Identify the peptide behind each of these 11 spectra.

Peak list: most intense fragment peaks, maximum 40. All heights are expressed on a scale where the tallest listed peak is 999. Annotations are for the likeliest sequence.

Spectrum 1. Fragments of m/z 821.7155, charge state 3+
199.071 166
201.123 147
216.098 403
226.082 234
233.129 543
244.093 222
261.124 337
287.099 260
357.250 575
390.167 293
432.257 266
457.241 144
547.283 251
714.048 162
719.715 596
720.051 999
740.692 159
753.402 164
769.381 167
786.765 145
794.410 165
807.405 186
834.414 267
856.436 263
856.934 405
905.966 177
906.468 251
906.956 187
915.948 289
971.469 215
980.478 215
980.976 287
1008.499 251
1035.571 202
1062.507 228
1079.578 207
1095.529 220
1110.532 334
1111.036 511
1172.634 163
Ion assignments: a2+ (216.098) | b2-H2O+ (226.082) | b2+ (244.093) | y3+ (357.250) | internal EPY (390.167) | y19+++ (740.692) | y15++ (834.414) | y16-H2O++ (906.956) | y16++ (915.948) | y17-H2O++ (971.469) | y17++ (980.478) | y17++ 13C (980.976) | y9+ (1035.571) | y19++ (1110.532) | y19++ 13C (1111.036) | y10+ (1172.634)
Rank 1: NEPYEYGSSYTHTSFLTEPLK
Match confidence: 0.90
Intensity explained: 40%; Backbone bonds with an ion: 7 of 20; Taxon: Homo sapiens

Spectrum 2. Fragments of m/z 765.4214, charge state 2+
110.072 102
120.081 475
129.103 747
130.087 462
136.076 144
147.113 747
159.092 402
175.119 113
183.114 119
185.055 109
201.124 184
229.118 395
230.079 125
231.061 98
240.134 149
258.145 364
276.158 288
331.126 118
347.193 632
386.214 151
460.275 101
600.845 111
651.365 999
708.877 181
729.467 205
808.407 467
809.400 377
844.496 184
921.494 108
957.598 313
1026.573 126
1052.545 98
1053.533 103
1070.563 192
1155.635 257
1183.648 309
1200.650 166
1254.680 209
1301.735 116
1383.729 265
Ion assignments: y1-H2O+ (129.103) | y1-NH3+ (130.087) | y1+ (147.113) | Imm-W (159.092) | a2+ (201.124) | b2+ (229.118) | y2-H2O+ (258.145) | y2+ (276.158) | y3+ (347.193) | y4+ (460.275) | y10++ (600.845) | y11++ (651.365) | y12++ (708.877) | y6+ (729.467) | y7+ (844.496) | b9-H2O+ (1052.545) | b9-NH3+ (1053.533) | b9+ (1070.563) | b10+ (1183.648) | b11+ (1254.680) | y11+ (1301.735) | b12+ (1383.729)
Rank 1: IDTGWLDRLIAEK
Match confidence: 0.99
Intensity explained: 67%; Backbone bonds with an ion: 9 of 12; Taxon: Homo sapiens

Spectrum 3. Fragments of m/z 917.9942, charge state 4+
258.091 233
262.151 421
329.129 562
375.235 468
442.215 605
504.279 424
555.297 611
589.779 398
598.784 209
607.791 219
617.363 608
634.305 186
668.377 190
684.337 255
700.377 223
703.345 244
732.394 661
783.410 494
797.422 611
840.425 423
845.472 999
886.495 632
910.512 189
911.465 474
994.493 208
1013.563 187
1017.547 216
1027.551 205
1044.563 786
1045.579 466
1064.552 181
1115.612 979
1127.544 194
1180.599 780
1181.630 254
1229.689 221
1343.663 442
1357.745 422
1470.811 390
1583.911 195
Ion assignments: internal PC[Carbamidomethyl] (258.091) | y2+ (262.151) | internal PC[Carbamidomethyl]A (329.129) | y3+ (375.235) | internal PC[Carbamidomethyl]AL (442.215) | y4+ (504.279) | internal PC[Carbamidomethyl]ALL (555.297) | y5+ (617.363) | internal PC[Carbamidomethyl]ALLL (668.377) | b7+ (700.377) | y6+ (732.394) | b8+ (797.422) | y7+ (845.472) | y9-NH3+ (1027.551) | y9+ (1044.563) | y10+ (1115.612) | y12+ (1357.745) | y13+ (1470.811) | y14+ (1583.911)
Rank 1: LFPPGSTPFVGATDSAVPC[Carbamidomethyl]ALLLELAQALDLELSR
Match confidence: 0.90
Intensity explained: 58%; Backbone bonds with an ion: 13 of 34; Taxon: Homo sapiens

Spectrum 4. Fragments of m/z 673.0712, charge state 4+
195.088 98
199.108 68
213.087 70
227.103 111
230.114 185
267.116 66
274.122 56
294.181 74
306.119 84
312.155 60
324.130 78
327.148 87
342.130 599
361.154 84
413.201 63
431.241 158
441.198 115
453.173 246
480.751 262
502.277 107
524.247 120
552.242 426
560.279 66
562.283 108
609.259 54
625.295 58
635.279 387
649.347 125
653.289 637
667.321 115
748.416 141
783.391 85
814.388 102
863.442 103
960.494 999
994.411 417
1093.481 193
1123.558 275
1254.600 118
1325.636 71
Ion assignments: b2+ (195.088) | internal TP (199.108) | internal PD (213.087) | internal PE (227.103) | internal SAA (230.114) | internal AAM (274.122) | y2+ (294.181) | b3-H2O+ (306.119) | internal PDV (312.155) | b3+ (324.130) | b6++ (327.148) | internal PED (342.130) | internal SAAM (361.154) | y3+ (431.241) | internal PEDV (441.198) | b4+ (453.173) | y8++ (480.751) | y4+ (502.277) | a5+ (524.247) | b5+ (552.242) | y9++ (562.283) | a6+ (625.295) | b6-H2O+ (635.279) | y5+ (649.347) | b6+ (653.289) | internal PDVFAH (667.321) | y6+ (748.416) | y7+ (863.442) | y8+ (960.494) | b9+ (994.411) | b10+ (1093.481) | y9+ (1123.558) | y10+ (1254.600) | y11+ (1325.636)
Rank 1: HGEEVTPEDVLSAAMYPDVFAHFK
Match confidence: 0.99
Intensity explained: 94%; Backbone bonds with an ion: 17 of 23; Taxon: Homo sapiens

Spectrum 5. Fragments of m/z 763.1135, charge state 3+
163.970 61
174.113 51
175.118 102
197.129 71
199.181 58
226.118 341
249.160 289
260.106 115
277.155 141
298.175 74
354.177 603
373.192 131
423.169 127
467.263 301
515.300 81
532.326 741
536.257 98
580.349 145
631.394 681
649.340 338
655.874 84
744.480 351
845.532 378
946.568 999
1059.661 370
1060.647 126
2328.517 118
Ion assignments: y1+ (175.118) | internal VP (197.129) | internal PQ (226.118) | a2+ (249.160) | internal MQ (260.106) | b2+ (277.155) | internal PQQ (354.177) | internal MQL (373.192) | internal YMQ (423.169) | internal IPQQ (467.263) | y4-NH3+ (515.300) | y4+ (532.326) | b4+ (536.257) | internal PQQLL (580.349) | y5+ (631.394) | b5+ (649.340) | y6+ (744.480) | y7+ (845.532) | y8+ (946.568) | y9+ (1059.661)
Rank 1: LYMQLIPQQLLTTLVPLFR
Match confidence: 0.99
Intensity explained: 92%; Backbone bonds with an ion: 10 of 18; Taxon: Homo sapiens

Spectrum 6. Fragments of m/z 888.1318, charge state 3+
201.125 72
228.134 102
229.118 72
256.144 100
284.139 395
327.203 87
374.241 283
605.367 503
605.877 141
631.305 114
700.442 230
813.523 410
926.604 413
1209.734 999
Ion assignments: internal LS (201.125) | internal NL (228.134) | internal LD (229.118) | internal PW-CO (256.144) | internal PW (284.139) | internal LNV (327.203) | y3+ (374.241) | y10++ (605.367) | b6+ (631.305) | y6+ (700.442) | y7+ (813.523) | y8+ (926.604) | y10+ (1209.734)
Rank 1: STSQNLDSGTDLSFPWILNVLNLK
Match confidence: 0.90
Intensity explained: 96%; Backbone bonds with an ion: 6 of 23; Taxon: Homo sapiens

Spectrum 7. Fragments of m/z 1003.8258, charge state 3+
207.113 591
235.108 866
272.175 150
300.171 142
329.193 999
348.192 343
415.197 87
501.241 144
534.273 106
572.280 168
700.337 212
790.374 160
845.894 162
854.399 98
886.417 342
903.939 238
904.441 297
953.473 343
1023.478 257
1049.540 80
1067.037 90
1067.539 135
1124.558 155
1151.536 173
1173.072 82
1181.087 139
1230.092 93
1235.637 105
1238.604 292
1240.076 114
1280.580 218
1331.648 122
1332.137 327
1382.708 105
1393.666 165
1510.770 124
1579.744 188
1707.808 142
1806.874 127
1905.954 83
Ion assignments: a2+ (207.113) | b2+ (235.108) | y2+ (272.175) | internal LW (300.171) | y3+ (329.193) | b3+ (348.192) | internal LWD (415.197) | y5+ (501.241) | b4+ (534.273) | y6+ (572.280) | y7+ (700.337) | y13++ (790.374) | y14-NH3++ (845.894) | y14++ (854.399) | y8+ (886.417) | y15++ (903.939) | y15++ 13C (904.441) | y16++ (953.473) | y9+ (1023.478) | y18++ (1067.037) | y18++ 13C (1067.539) | y10+ (1151.536) | y20++ (1181.087) | y21-NH3++ (1230.092) | y21++ (1238.604) | y11+ (1280.580) | y22++ (1331.648) | b22-H2O++ (1332.137) | y12+ (1393.666) | y13+ (1579.744) | y14+ (1707.808) | y15+ (1806.874) | y16+ (1905.954)
Rank 1: AYLWDNNQVVVQWLEQHWQAGDGPR
Match confidence: 0.90
Intensity explained: 91%; Backbone bonds with an ion: 19 of 24; Taxon: Homo sapiens

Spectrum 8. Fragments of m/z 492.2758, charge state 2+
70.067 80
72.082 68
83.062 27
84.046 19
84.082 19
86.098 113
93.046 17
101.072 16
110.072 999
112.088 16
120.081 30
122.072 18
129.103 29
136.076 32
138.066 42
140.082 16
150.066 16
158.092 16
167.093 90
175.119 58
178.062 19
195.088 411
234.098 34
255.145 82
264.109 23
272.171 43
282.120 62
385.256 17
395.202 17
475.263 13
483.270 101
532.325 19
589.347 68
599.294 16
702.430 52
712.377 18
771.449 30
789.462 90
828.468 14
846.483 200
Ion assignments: Imm-P (70.067) | Imm-L/I (86.098) | Imm-H (110.072) | Imm-R-NH3 (112.088) | Imm-F (120.081) | y1-NH3+ (158.092) | a2+ (167.093) | y1+ (175.119) | b2+ (195.088) | y2-NH3+ (255.145) | b3-H2O+ (264.109) | y2+ (272.171) | b3+ (282.120) | y3+ (385.256) | b4+ (395.202) | prec-H2O++ (483.270) | y4+ (532.325) | y5+ (589.347) | b6+ (599.294) | y6+ (702.430) | b7+ (712.377) | y7-H2O+ (771.449) | y7+ (789.462) | y8-H2O+ (828.468) | y8+ (846.483)
Rank 1: HGSLGFLPR
Match confidence: 0.99
Intensity explained: 87%; Backbone bonds with an ion: 8 of 8; Taxon: Homo sapiens

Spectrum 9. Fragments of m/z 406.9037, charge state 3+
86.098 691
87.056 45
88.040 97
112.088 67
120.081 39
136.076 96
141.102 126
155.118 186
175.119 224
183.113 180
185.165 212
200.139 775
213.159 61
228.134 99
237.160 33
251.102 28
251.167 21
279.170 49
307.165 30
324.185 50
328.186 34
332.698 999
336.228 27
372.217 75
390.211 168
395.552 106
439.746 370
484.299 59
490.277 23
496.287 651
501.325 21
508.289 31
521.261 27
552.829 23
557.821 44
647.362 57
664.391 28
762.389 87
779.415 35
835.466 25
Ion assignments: Imm-L/I (86.098) | a1+ (87.056) | Imm-D (88.040) | Imm-R-NH3 (112.088) | Imm-Y (136.076) | y1+ (175.119) | internal LV-CO (185.165) | a2+ (200.139) | internal LV (213.159) | b2+ (228.134) | y4++ (251.167) | y5-NH3++ (324.185) | internal LVD (328.186) | y5++ (332.698) | y6++ (390.211) | y7++ (439.746) | y4-NH3+ (484.299) | internal YGLR (490.277) | y8++ (496.287) | y4+ (501.325) | y9++ (552.829) | y5-NH3+ (647.362) | y5+ (664.391) | y6-NH3+ (762.389) | y6+ (779.415)
Rank 1: NILVDYGLRR
Match confidence: 0.99
Intensity explained: 83%; Backbone bonds with an ion: 7 of 9; Taxon: Homo sapiens

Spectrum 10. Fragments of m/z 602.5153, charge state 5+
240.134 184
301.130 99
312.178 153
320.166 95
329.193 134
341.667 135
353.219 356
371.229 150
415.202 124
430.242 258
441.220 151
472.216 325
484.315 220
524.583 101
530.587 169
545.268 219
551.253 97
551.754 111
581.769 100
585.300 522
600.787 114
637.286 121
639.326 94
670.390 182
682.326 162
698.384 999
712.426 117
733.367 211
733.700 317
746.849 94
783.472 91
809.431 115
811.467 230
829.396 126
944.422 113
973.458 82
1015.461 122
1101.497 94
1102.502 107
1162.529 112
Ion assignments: internal YH (301.130) | y3+ (329.193) | y6++ (341.667) | y7++ (415.202) | y4+ (430.242) | b4+ (472.216) | y5+ (545.268) | y10++ (581.769) | b5+ (585.300) | y11-NH3++ (637.286) | internal PIYHQ (639.326) | a6+ (670.390) | y6+ (682.326) | b6+ (698.384) | y19+++ (733.367) | y19+++ 13C (733.700) | a7+ (783.472) | b7+ (811.467) | y7+ (829.396) | y8+ (944.422) | y9+ (1015.461) | y10+ (1162.529)
Rank 1: AREDLLLPIYHQVAVQFADFHDTPGR
Match confidence: 0.90
Intensity explained: 66%; Backbone bonds with an ion: 12 of 25; Taxon: Homo sapiens

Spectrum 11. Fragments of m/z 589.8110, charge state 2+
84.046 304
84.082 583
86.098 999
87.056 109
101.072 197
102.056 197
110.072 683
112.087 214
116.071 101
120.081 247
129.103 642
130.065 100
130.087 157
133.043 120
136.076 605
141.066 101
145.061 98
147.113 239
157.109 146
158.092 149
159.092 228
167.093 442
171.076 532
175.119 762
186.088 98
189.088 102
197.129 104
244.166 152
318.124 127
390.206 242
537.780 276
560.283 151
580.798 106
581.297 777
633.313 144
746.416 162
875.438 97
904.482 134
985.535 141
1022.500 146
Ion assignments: Imm-E-H2O (84.046) | Imm-L/I (86.098) | Imm-Q (101.072) | Imm-E (102.056) | Imm-R-NH3 (112.087) | Imm-F (120.081) | Imm-C(cam) (133.043) | y1-H2O+ (157.109) | y1-NH3+ (158.092) | y1+ (175.119) | y2-NH3+ (318.124) | prec-H2O++ (580.798) | prec-NH3++ (581.297) | y5+ (633.313) | y7+ (875.438) | y8+ (1022.500)
Rank 1: RFLEQGIC[Carbamidomethyl]R
Match confidence: 0.99
Intensity explained: 43%; Backbone bonds with an ion: 4 of 8; Taxon: Homo sapiens

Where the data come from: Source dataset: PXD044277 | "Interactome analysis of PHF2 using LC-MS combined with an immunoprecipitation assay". Organism: Homo sapiens. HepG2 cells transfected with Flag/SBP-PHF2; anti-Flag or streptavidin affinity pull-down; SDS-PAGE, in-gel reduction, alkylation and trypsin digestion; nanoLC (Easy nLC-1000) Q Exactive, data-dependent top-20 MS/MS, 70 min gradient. Conditions of this sample: strain: HepG2; material: cells; genotype: overexpression of Flag/SBP-tagged PHF2; extract: streptavidin affinity pull-down; treatment: bait: Flag/SBP-PHF2. The digestion used trypsin. Note that the data were acquired on Q Exactive with HCD fragmentation.